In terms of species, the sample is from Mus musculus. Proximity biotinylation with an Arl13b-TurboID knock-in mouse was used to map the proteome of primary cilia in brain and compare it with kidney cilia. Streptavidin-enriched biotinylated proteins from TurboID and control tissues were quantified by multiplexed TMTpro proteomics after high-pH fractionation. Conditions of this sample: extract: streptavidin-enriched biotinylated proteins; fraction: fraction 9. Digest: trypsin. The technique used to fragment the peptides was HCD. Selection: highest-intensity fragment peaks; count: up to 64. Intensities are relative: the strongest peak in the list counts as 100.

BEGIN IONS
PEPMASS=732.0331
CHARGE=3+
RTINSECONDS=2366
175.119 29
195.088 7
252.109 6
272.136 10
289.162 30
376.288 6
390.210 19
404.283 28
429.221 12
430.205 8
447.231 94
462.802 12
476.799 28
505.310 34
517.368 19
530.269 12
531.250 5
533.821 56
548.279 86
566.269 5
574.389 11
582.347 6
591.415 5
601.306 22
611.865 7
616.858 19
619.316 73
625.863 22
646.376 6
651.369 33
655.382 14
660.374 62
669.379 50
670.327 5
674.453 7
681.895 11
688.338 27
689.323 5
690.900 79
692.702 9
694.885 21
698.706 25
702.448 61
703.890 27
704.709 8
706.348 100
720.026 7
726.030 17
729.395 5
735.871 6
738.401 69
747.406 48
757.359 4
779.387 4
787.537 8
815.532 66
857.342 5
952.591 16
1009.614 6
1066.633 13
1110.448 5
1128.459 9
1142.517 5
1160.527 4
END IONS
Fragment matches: 706.348 [y7], 447.231 [y4], 548.279 [y5], 619.316 [y6], 815.532 [b5], 660.374 [b11-H2O(2+)], 702.448 [b4], 533.821 [b8(2+)], 669.379 [b11(2+)], 505.310 [b7(2+)], 289.162 [y2], 175.119 [y1], 404.283 [b1], 476.799 [b6(2+)], 688.338 [y7-H2O], 625.863 [b10(2+)], 601.306 [y6-H2O], 517.368 [b2], 616.858 [b10-H2O(2+)], 390.210 [y3], 726.030 [p-H2O(3+)], 952.591 [b6], 1066.633 [b8], 429.221 [y4-H2O], 530.269 [y5-H2O], 574.389 [b3], 272.136 [y2-NH3], 1128.459 [y11], 787.537 [a5], 430.205 [y4-NH3], 674.453 [a4], 195.088 [int. HG], 582.347 [b9(2+)], 376.288 [a1], 1009.614 [b7], 735.871 [b12-H2O(2+)], 252.109 [int. HGG], 1110.448 [y11-H2O], 531.250 [y5-NH3], 689.323 [y7-NH3], 857.342 [y8], 779.387 [b13-H2O(2+)]
Possible sequences: {"[+304.2071]-VLGQLHGGPSSC[+47.9847]SATGTNR": 0.90}
PTMs: a TMTpro tag on the N-terminus and trioxidation on C12
Molecular formula: C82[13C]7H149N27[15N]2O33S
Calculated mass: 2193.0769 Da
Cleavages seen: 18 of 18
Measured neutral mass: 2193.077 Da